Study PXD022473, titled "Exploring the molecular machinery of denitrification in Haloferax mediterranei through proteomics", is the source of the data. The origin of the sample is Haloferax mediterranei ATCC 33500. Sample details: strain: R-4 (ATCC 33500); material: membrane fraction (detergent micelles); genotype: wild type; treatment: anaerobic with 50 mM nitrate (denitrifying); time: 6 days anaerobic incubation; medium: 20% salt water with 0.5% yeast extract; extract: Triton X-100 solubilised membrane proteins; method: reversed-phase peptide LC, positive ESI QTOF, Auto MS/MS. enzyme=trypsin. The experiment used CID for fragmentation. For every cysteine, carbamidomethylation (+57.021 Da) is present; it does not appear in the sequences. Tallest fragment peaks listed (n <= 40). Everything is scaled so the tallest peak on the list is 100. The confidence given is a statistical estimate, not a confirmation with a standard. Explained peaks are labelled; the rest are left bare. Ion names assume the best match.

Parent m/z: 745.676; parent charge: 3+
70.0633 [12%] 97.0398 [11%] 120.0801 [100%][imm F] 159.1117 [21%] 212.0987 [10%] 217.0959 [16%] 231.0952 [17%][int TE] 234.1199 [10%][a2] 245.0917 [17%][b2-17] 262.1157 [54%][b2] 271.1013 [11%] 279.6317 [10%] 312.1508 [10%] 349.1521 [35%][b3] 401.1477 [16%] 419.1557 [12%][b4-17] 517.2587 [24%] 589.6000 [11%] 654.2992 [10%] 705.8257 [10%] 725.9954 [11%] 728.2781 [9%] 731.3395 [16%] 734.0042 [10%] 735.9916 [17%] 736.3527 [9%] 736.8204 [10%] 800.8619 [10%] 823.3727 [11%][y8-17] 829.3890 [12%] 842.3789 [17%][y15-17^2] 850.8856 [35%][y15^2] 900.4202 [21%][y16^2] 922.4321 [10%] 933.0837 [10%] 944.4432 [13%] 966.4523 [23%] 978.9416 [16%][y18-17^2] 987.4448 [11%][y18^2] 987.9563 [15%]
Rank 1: FNSSVTEQMK[Carbamyl]EAAHDAAAER (confidence 30%)
Neutral mass: 2234.006 Da